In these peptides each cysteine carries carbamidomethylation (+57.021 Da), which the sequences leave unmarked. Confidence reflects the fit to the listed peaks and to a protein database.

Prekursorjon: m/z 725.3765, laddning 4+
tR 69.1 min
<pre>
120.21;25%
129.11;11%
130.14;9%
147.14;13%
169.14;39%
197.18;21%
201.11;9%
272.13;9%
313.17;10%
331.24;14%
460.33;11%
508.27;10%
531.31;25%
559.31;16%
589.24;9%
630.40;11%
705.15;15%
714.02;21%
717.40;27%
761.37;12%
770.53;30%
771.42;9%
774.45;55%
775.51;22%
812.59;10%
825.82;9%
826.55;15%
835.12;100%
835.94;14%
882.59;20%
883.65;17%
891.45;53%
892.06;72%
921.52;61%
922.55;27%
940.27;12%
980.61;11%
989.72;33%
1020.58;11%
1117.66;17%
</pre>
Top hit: AGTTVSHKDKDGNDIELPVFGSVAEAIK
Reliability: confident
Formula: C126H204N34O44 | Monoisotopic mass: 2897.4771 Da | Mass error: -0.1 ppm | Protein match: Succinate--CoA ligase [ADP-forming] subunit alpha (sucD, A0R3M3) | Location: 44-71 | Species: Mycolicibacterium smegmatis | Order not shown by the fragments: A1-G2, T3-D14, A26-I27
Annotated peaks: 120.21 [F immonium], 129.11 [b2], 147.14 [y1], 313.17 [b4-H2O or y3-H2O], 331.24 [y3], 460.33 [y4], 531.31 [y5], 559.31 [y11^2], 630.40 [y6], 714.02 [b14^2], 717.40 [y7], 761.37 [b15-H2O^2], 770.53 [b15^2], 774.45 [y8], 775.51 [y8 isotope], 835.12 [b16^2], 882.59 [b17-H2O^2], 891.45 [b17^2], 921.52 [y9], 922.55 [y9 isotope], 940.27 [b18^2], 980.61 [b19-H2O^2], 989.72 [b19^2], 1020.58 [y10], 1117.66 [y11]

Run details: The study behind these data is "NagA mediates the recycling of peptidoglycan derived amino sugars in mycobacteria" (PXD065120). The material is from Mycolicibacterium smegmatis. Experimental condition: material: whole cells; medium: Middlebrook 7H9; time: mid-exponential phase (OD600 0.8); genotype: wild type. The protease here was trypsin. Mass spectrometer used: Orbitrap Fusion. The fragment scans are low resolution (about ±0.5 m/z).